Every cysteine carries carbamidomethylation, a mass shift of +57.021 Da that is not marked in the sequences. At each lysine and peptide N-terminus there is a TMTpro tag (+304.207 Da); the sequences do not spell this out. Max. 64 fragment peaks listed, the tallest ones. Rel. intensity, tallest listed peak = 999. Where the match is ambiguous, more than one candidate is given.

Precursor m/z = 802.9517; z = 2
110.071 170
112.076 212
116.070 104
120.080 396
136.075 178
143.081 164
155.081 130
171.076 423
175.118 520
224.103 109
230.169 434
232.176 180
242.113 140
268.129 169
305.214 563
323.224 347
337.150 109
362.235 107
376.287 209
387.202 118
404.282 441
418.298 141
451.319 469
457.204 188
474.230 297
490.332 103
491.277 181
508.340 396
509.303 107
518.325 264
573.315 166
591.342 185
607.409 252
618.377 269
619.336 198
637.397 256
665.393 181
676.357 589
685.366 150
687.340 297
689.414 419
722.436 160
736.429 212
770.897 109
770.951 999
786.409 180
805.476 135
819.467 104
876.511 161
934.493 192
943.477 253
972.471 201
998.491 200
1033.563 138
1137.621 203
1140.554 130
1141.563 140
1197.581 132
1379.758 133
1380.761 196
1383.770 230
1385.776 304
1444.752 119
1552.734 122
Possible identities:
#1 VNFAM(ox)N(deam)VGK (prob. 99%)
Chemical formula: C59[13C]14H119N13[15N]4O20S
Monoisotopic mass: 1603.8889 Da
Intensity explained: 40%
Backbone bonds with an ion: 8 of 8
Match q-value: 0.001
Precursor neutral mass: 1603.889 Da
Order not shown by the fragments: none
Marked peaks:
451.32 → y1
508.34 → y2
607.41 → y3
722.44 → y4
404.28 → b1
518.33 → b2
665.39 → b3
736.43 → b4
998.49 → b6
805.48 → y5-CH4SO
876.51 → y6-CH4SO
1137.62 → y8-CH4SO
819.47 → b5-CH4SO
934.49 → b6-CH4SO
1033.56 → b7-CH4SO
376.29 → a1
490.33 → a2
637.40 → a3
770.95 → precursor-CH4SO 2+
120.08 → immonium F
305.21 → whole tag

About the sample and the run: The sample under study is from Homo sapiens. Protein cleavage by trypsin. Mass spectrometer: Orbitrap Exploris 480. Fragmentation method: HCD.